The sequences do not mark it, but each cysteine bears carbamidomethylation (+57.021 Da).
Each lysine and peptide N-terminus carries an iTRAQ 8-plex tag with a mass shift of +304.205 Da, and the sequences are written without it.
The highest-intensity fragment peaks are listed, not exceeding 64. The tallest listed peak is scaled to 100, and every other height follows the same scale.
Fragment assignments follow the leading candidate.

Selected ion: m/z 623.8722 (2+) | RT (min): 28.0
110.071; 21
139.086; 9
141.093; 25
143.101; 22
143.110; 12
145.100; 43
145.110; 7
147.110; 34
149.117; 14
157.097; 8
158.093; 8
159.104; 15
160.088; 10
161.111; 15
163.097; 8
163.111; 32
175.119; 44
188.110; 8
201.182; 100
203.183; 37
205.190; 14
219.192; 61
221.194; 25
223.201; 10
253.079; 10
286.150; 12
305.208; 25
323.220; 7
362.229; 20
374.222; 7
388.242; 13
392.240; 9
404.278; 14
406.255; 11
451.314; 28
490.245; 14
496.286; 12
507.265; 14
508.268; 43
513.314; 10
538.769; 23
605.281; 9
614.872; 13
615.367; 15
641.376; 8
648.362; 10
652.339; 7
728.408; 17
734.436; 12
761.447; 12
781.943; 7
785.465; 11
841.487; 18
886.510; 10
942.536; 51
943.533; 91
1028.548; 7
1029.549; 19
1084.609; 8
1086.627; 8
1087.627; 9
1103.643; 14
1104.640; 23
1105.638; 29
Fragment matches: {"158.093": "y1-NH3+", "175.119": "y1+", "286.150": "y2-NH3+", "406.255": "b1+", "496.286": "y4-NH3+", "513.314": "y4+", "614.872": "parent-H2O++", "615.367": "parent-NH3++", "641.376": "y6+", "728.408": "y7+", "734.436": "b5+", "841.487": "y8+"}
Call: TLSGAPLQR
Est. probability: 90%
Elemental formula: C47[13C]7H95N16[15N]O16 | Calculated monoisotopic mass: 1245.7348 Da | Mass error: -4.0 ppm | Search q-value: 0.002 | Source protein: Laminin subunit alpha (C7M84_002668, A0A423TQC0) | Residues: 1530-1538 | Organism: Penaeus vannamei | Measured neutral mass: 1245.730 Da | Residues whose order the peaks leave open: G4-A5, P6-Q8

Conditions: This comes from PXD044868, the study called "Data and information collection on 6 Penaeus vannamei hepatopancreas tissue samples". The sample was sourced from Penaeus vannamei. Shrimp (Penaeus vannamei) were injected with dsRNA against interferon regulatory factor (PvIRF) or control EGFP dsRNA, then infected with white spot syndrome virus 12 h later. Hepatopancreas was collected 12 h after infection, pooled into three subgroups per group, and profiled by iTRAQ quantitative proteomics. Conditions of this sample: material: hepatopancreas; treatment: white spot syndrome virus infection; time: 12 h post infection. The protease here was trypsin. Source instrument: Q Exactive HF.